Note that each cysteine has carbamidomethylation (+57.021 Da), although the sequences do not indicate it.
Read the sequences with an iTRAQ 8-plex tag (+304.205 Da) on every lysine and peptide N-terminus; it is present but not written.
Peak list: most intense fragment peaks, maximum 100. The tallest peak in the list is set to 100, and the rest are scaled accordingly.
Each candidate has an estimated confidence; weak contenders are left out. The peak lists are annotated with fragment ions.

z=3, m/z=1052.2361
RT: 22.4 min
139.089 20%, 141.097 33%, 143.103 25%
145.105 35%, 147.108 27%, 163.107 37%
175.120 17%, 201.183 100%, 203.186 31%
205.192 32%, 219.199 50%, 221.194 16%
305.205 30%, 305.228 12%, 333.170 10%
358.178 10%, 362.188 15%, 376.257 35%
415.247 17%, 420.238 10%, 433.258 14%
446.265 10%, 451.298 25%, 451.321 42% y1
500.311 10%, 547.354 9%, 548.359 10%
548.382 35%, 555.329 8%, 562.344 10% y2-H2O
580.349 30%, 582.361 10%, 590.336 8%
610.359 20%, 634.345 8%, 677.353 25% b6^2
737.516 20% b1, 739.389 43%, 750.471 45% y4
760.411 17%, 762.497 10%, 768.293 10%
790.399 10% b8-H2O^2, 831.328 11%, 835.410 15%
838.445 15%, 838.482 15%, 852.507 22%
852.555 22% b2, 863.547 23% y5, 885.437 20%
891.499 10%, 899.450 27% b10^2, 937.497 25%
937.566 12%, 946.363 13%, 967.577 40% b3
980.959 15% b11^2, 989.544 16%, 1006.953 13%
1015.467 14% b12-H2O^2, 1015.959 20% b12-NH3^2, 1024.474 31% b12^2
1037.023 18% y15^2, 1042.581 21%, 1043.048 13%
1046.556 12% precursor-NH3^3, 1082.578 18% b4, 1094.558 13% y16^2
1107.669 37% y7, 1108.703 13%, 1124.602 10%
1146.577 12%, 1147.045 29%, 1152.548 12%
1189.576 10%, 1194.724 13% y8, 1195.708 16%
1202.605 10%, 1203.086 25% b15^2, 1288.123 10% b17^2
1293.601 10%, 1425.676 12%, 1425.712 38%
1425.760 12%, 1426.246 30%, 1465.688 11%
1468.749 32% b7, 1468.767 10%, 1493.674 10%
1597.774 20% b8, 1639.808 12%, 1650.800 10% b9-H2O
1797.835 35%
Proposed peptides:
* KDDDRDDEAEYSPFLGIEK, probability 0.99
Chemical formula: C117[13C]21H216N33[15N]3O47 | Precursor mass error: +20.0 ppm | Matched intensity: 29% | Backbone bonds with an ion: 14 of 18 | Observed mass: 3153.686 Da | Residues the ladder does not order: R5-D6, A9-E10, P13-F14, G16-I17

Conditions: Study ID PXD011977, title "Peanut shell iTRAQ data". The sample originates from Arachis hypogaea. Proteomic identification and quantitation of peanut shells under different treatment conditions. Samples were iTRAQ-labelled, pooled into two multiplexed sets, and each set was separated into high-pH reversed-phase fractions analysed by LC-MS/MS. Recorded for this sample: run type: fraction series; material: shell; extract: high-pH reversed-phase peptide fraction; itraq channels: mixed treatment conditions. The digesting enzyme was trypsin. The data come from TripleTOF 5600.